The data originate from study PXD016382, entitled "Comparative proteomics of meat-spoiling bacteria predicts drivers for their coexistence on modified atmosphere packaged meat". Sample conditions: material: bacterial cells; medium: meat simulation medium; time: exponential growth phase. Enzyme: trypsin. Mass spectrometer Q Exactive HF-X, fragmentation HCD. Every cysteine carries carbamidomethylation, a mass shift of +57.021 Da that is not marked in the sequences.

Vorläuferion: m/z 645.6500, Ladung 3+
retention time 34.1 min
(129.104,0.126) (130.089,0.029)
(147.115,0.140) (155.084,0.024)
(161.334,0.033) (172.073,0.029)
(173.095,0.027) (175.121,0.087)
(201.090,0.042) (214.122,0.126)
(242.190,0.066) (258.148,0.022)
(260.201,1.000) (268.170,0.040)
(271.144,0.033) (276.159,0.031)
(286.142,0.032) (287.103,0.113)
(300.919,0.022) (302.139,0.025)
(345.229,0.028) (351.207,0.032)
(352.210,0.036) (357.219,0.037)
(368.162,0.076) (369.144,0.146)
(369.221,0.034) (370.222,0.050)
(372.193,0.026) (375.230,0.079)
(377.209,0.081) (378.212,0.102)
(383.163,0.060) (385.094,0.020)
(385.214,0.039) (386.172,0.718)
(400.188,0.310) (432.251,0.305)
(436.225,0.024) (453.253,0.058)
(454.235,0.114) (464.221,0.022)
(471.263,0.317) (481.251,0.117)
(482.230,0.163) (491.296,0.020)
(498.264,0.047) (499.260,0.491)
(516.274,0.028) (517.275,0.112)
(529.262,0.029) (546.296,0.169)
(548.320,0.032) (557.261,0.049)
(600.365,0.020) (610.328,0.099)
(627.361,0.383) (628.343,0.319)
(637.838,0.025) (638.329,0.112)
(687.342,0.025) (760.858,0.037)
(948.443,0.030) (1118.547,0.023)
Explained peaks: y1 at 175.121, y12 2+ at 687.342, y13 2+ at 760.858, b2 at 201.090, b3 at 302.139, y7-NH3 2+ at 400.188, b5-CH4SO at 498.264, a2 at 173.095
Assignment: AETLM(ox)LQTNTTHATCAR
Match probability: 90%
PTMs: oxidation on M5
Elemental formula: C77H131N25O29S2
Monoisotopic mass: 1933.8986 Da
Error: +15.3 ppm
Order taken from the database: A1-E2, L6-A16